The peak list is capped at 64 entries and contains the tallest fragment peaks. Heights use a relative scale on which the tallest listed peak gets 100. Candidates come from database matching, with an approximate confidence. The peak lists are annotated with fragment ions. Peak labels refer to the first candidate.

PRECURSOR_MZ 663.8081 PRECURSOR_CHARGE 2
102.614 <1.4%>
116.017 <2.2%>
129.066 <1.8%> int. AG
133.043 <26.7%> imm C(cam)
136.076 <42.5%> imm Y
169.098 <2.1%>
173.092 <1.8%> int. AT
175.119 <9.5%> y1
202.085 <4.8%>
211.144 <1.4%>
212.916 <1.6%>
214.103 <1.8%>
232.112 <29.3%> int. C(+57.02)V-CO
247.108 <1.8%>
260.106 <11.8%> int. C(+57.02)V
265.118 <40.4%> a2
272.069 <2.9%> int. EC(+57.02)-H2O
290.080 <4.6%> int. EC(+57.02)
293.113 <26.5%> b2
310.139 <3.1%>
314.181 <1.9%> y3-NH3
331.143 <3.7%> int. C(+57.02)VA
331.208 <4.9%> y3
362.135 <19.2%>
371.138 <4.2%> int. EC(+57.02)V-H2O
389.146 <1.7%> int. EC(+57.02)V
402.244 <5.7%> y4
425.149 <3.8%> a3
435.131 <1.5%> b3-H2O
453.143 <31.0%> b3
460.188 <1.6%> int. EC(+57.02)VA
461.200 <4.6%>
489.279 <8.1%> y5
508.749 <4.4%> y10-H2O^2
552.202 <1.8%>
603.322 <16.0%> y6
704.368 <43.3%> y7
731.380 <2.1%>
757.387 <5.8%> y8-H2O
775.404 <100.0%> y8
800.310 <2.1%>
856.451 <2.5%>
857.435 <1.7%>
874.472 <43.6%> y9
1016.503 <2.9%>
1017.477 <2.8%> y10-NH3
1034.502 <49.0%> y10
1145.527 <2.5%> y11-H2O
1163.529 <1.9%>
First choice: YEC(+57.02)VATNSAGVR (near certain, 99%)
Theoretical neutral mass: 1325.6034 Da; Cleavages seen: 9 of 11; Residues the ladder does not order: Y1-E2, G10-V11

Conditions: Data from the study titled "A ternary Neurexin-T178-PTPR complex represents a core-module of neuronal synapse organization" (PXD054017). Organisms in this study: Mus musculus and Rattus norvegicus. The peptides result from digestion with trypsin.